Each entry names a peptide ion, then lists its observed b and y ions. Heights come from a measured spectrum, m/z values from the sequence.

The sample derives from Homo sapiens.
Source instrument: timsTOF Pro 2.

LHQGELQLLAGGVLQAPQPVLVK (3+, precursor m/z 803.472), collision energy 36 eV
<peaks>
246.181 ... 492 y2
283.140 ... 556 b5 2+
359.265 ... 535 y3
379.209 ... 338 b3
390.753 ... 274 y7 2+
403.711 ... 457 b7 2+
426.271 ... 373 y8 2+
460.253 ... 570 b8 2+
490.300 ... 70 y9 2+
516.795 ... 703 b9 2+
546.842 ... 239 y10 2+
552.314 ... 894 b10 2+
555.386 ... 366 y5
565.273 ... 253 b5
580.825 ... 373 b11 2+
596.377 ... 267 y11 2+
609.336 ... 992 b12 2+
624.887 ... 204 y12 2+
653.398 ... 324 y13 2+
658.870 ... 556 b13 2+
678.357 ... 246 b6
683.445 ... 190 y6
688.917 ... 394 y14 2+
715.412 ... 542 b14 2+
745.459 ... 169 y15 2+
779.441 ... 492 b15 2+
780.498 ... 999 y7
802.001 ... 176 y16 2+
806.416 ... 324 b7
814.960 ... 324 b16 2+
851.535 ... 542 y8
863.486 ... 169 b17 2+
919.500 ... 141 b8
979.594 ... 457 y9
1032.584 ... 91 b9
1092.678 ... 70 y10
1103.621 ... 70 b10
1217.664 ... 183 b12
1305.789 ... 84 y13
</peaks>

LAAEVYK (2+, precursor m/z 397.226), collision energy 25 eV
<peaks>
256.166 ... 183 b3
310.176 ... 778 y2
385.208 ... 267 b4
409.245 ... 602 y3
538.287 ... 275 y4
609.324 ... 656 y5
647.340 ... 442 b6
680.361 ... 999 y6
</peaks>

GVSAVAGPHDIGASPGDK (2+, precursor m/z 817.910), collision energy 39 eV
<peaks>
244.129 ... 353 b3
315.166 ... 999 b4
414.235 ... 553 b5
416.214 ... 753 y4
485.272 ... 692 b6
503.246 ... 999 y5
631.305 ... 615 y7
744.389 ... 154 y8
776.405 ... 169 b9
859.416 ... 384 y9
1004.516 ... 154 b11
1093.527 ... 169 y11
1132.575 ... 200 b13
1150.549 ... 338 y12
</peaks>